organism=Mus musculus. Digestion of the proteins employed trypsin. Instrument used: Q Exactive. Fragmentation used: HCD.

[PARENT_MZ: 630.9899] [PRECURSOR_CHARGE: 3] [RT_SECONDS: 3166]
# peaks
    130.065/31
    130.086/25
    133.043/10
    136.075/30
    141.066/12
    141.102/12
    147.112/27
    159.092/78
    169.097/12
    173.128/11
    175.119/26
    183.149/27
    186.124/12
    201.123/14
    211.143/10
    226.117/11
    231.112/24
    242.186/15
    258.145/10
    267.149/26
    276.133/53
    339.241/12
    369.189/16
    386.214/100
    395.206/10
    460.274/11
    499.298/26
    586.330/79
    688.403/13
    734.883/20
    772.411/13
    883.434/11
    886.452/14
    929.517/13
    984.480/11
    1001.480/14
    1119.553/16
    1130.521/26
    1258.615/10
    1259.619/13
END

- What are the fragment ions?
  175.119 -> y1 +R, 386.214 -> y3 +PN, 499.298 -> y4 +L, 586.330 -> y5 +S, 772.411 -> y6 +W, 886.452 -> y7 +N, 1001.480 -> y8 +D, 1130.521 -> y9 +E, 1258.615 -> y10 +K, 734.883 -> y12^2 +PL, 276.133 -> b3 +GAF, 1119.553 -> b10, 369.189 -> y3-NH3, 173.128 -> SL-CO internal, 183.149 -> PL-CO internal, 201.123 -> SL internal, 211.143 -> PL internal, 242.186 -> LK internal, 258.145 -> KE internal, 339.241 -> PLK internal, 159.092 -> imm(W), 1259.619 -> y10 13C

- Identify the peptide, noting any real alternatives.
  GAFFPLKEDNWSLPNR - 99%